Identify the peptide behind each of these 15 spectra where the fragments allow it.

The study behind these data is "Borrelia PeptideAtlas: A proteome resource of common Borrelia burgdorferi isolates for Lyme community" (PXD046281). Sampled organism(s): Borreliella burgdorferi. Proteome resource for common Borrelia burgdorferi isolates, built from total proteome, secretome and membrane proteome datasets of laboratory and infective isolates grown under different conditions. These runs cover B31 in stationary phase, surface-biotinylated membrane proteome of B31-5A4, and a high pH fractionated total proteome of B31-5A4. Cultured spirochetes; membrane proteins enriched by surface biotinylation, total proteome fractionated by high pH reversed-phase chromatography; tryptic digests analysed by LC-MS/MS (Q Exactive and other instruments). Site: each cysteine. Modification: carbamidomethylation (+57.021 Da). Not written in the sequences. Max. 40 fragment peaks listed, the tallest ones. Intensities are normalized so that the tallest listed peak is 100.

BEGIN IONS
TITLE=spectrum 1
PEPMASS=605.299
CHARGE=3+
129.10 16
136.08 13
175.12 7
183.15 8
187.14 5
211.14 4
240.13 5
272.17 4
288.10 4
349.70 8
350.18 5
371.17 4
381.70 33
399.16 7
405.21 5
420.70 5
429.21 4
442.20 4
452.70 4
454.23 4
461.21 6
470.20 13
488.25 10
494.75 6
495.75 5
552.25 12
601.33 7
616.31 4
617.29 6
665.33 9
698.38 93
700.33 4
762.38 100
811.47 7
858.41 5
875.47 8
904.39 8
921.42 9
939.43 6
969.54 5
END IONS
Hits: none found

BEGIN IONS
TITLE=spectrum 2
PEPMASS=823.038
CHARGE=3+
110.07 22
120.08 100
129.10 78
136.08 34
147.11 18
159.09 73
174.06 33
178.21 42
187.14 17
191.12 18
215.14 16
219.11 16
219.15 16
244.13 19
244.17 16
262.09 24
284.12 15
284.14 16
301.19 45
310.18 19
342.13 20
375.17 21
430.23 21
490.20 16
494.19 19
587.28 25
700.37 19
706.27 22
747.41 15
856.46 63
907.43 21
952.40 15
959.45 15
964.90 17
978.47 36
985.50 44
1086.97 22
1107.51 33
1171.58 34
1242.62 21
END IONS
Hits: {"M(+15.99)NIDTDTQW(+15.99)AAW(+15.99)EGVLNYYK picked at isotope +1": "high, 98%"}
Fragment matches: 147.11 (y1), 310.18 (y2), 587.28 (y4), 700.37 (y5), 856.46 (y7), 985.50 (y8), 262.09 (b2), 375.17 (b3), 490.20 (b4), 706.27 (b6), 129.10 (y1-H2O), 136.08 (immonium Y), 159.09 (immonium W)

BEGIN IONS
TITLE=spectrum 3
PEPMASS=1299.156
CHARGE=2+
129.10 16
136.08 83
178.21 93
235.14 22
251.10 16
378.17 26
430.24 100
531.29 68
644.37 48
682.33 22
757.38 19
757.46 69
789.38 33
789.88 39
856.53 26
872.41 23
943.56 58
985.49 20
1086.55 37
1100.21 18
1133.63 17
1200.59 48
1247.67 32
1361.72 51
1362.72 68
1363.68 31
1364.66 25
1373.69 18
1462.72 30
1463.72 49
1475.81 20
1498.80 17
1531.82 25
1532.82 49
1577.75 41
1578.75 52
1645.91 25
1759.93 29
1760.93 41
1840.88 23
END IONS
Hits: none found

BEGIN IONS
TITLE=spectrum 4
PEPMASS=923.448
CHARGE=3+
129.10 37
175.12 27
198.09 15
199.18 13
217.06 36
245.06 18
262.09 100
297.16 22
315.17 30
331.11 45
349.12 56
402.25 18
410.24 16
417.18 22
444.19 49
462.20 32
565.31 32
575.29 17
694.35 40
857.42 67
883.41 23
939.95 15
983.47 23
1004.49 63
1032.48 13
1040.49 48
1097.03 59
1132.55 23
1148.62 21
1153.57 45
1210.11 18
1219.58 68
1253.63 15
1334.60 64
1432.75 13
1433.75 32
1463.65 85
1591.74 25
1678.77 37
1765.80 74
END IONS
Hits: {"M(+15.99)NSLIINSISSKEDSQFYEYNIR picked at isotope +1": "high, 99%"}
Fragment matches: 175.12 (y1), 402.25 (y3), 565.31 (y4), 694.35 (y5), 857.42 (y6), 1004.49 (y7), 1132.55 (y8), 1219.58 (y9), 1334.60 (y10), 1463.65 (y11), 1591.74 (y12), 1678.77 (y13), 1765.80 (y14), 883.41 (y14^2), 939.95 (y15^2), 983.47 (y16^2), 1040.49 (y17^2), 1097.03 (y18^2), 1153.57 (y19^2), 1210.11 (y20^2), 1253.63 (y21^2), 262.09 (b2), 349.12 (b3), 462.20 (b4), 575.29 (b5), 198.09 (b2-CH4SO), 245.06 (b2-NH3), 331.11 (b3-H2O), 444.19 (b4-H2O), 297.16 (internal-NSL-H2O), 315.17 (internal-NSL)

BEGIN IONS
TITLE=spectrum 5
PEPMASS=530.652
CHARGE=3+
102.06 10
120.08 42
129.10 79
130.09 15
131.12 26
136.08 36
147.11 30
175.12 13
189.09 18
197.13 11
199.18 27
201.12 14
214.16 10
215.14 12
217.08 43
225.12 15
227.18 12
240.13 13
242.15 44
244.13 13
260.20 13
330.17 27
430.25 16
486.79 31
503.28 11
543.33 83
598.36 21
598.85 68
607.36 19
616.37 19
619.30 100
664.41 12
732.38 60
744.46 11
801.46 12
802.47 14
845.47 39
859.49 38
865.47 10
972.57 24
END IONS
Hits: unidentified

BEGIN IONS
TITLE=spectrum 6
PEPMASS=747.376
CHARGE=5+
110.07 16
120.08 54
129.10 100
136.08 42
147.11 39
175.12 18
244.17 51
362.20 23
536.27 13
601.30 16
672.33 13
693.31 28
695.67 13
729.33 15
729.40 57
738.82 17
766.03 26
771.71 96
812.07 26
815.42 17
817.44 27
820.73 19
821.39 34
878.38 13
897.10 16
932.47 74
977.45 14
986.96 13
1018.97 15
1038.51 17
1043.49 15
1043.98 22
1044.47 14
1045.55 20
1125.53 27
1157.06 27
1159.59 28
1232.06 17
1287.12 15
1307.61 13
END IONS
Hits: unidentified

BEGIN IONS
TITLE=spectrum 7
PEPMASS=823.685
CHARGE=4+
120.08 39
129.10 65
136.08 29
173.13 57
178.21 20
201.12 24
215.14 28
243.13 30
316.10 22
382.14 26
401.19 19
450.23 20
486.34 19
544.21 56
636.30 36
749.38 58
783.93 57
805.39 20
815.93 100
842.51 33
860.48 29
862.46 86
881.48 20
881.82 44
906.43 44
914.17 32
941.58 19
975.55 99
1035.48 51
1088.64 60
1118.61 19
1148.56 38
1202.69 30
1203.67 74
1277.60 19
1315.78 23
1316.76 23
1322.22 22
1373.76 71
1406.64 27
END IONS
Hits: not identified

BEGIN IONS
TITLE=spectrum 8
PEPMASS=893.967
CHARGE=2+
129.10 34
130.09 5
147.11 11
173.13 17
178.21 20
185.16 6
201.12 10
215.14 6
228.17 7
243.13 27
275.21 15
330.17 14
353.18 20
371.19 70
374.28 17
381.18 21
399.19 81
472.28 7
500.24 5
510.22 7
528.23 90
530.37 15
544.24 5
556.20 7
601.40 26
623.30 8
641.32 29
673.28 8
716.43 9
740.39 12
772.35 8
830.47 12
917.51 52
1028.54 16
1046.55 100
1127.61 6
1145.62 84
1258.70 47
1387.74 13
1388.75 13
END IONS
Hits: {"(-18.01)-ESSLELVESNDAGVVKK picked at isotope +1": "high, 99%"}
Fragment matches: 147.11 (y1), 275.21 (y2), 374.28 (y3), 530.37 (y5), 601.40 (y6), 716.43 (y7), 830.47 (y8), 917.51 (y9), 1046.55 (y10), 1145.62 (y11), 1258.70 (y12), 1387.74 (y13), 399.19 (b4), 528.23 (b5), 641.32 (b6), 740.39 (b7), 129.10 (y1-H2O), 130.09 (y1-NH3), 1028.54 (y10-H2O), 1127.61 (y11-H2O), 381.18 (b4-H2O), 510.22 (b5-H2O), 623.30 (b6-H2O), 371.19 (a4), 500.24 (a5), 173.13 (internal-SL-CO), 201.12 (internal-SL), 215.14 (internal-LE-CO), 228.17 (internal-VK), 243.13 (internal-LE), 330.17 (internal-SLE), 1388.75 (y13 13C)

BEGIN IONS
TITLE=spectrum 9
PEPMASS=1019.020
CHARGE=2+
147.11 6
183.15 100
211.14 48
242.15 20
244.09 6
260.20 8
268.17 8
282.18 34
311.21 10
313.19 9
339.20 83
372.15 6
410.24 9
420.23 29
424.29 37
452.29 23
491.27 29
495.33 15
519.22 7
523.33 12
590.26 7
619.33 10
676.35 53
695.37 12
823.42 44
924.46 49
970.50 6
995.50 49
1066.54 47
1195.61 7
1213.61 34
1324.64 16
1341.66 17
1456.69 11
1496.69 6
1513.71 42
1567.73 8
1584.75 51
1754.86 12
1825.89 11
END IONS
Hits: {"PIAGIAGDQFAATFGQACLK picked at isotope +1": "high, 99%"}
Fragment matches: 147.11 (y1), 260.20 (y2), 420.23 (y3), 491.27 (y4), 619.33 (y5), 676.35 (y6), 924.46 (y8), 995.50 (y9), 1066.54 (y10), 1341.66 (y12), 1456.69 (y13), 1513.71 (y14), 1584.75 (y15), 1754.86 (y17), 1825.89 (y18), 211.14 (b2), 282.18 (b3), 339.20 (b4), 452.29 (b5), 523.33 (b6), 695.37 (b8), 970.50 (b10), 1324.64 (y12-NH3), 1496.69 (y14-NH3), 1567.73 (y15-NH3), 1195.61 (b13-H2O), 183.15 (a2), 311.21 (a4), 424.29 (a5), 495.33 (a6), 242.15 (internal-IAG), 244.09 (internal-DQ), 313.19 (internal-AGIA), 372.15 (internal-AGDQ)

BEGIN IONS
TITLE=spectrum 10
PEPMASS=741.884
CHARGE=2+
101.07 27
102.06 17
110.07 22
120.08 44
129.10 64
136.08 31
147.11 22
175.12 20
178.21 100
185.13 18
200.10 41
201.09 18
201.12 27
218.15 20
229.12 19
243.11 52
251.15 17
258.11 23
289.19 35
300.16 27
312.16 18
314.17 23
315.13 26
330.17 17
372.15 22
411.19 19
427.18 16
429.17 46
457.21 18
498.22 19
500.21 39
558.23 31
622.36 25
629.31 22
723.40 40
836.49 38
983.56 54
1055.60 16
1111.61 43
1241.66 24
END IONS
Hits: {"(+42.01)-AQ(+0.98)EGAFLTGYIAAK": "fairly high, 90%"}
Fragment matches: 147.11 (y1), 218.15 (y2), 289.19 (y3), 622.36 (y6), 723.40 (y7), 836.49 (y8), 983.56 (y9), 1111.61 (y11), 129.10 (y1-H2O), 201.12 (y2-NH3), 185.13 (internal-IA), 258.11 (internal-EGA), 102.06 (immonium E), 120.08 (immonium F), 136.08 (immonium Y)

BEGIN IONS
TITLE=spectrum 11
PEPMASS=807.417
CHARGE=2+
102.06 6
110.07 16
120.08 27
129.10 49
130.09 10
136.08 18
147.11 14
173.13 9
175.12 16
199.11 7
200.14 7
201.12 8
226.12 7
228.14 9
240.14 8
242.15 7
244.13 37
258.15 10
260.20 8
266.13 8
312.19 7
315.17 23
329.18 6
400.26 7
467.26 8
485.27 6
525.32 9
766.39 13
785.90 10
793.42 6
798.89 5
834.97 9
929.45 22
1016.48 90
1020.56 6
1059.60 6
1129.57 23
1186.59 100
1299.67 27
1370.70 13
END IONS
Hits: no confident match

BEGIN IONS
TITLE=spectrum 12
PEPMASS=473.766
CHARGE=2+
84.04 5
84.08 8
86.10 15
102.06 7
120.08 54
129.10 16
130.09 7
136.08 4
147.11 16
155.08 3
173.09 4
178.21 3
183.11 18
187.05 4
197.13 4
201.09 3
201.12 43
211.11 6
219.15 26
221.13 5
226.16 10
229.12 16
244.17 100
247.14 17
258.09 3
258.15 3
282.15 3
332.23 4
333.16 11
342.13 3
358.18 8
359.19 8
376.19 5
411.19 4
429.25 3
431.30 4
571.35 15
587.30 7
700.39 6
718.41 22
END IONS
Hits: unidentified

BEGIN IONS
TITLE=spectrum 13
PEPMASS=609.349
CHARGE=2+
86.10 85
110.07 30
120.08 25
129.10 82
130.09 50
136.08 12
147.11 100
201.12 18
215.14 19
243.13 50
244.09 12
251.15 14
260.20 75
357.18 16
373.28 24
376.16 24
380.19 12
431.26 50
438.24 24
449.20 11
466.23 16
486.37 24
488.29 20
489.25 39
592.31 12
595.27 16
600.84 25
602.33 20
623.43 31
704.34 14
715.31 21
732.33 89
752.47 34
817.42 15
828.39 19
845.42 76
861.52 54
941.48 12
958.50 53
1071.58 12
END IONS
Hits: no confident match

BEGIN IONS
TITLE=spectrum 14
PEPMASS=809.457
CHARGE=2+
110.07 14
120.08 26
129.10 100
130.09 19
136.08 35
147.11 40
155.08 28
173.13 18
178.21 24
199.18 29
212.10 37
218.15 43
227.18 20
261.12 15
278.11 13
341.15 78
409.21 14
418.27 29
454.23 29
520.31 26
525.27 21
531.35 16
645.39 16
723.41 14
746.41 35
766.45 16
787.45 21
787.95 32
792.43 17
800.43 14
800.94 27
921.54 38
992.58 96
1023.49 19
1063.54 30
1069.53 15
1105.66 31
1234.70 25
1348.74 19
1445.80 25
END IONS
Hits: unknown

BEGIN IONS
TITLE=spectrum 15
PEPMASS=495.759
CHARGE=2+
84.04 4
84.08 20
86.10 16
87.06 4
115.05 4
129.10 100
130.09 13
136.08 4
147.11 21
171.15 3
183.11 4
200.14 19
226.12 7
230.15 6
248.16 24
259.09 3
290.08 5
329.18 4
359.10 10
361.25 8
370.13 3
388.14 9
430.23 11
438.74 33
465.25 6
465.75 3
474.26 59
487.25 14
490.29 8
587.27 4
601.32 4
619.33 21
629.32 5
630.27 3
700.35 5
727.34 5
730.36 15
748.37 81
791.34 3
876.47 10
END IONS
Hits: {"(+42.01)-AKEEEITK picked at isotope +1": "fairly high, 90%"}
Fragment matches: 147.11 (y1), 248.16 (y2), 361.25 (y3), 490.29 (y4), 619.33 (y5), 748.37 (y6), 876.47 (y7), 438.74 (y7^2), 129.10 (y1-H2O), 130.09 (y1-NH3), 230.15 (y2-H2O), 601.32 (y5-H2O), 730.36 (y6-H2O), 430.23 (y7-NH3^2), 259.09 (internal-EE), 370.13 (internal-EEE-H2O), 388.14 (internal-EEE), 84.04 (immonium E-H2O), 84.08 (immonium K-NH3), 86.10 (immonium L/I)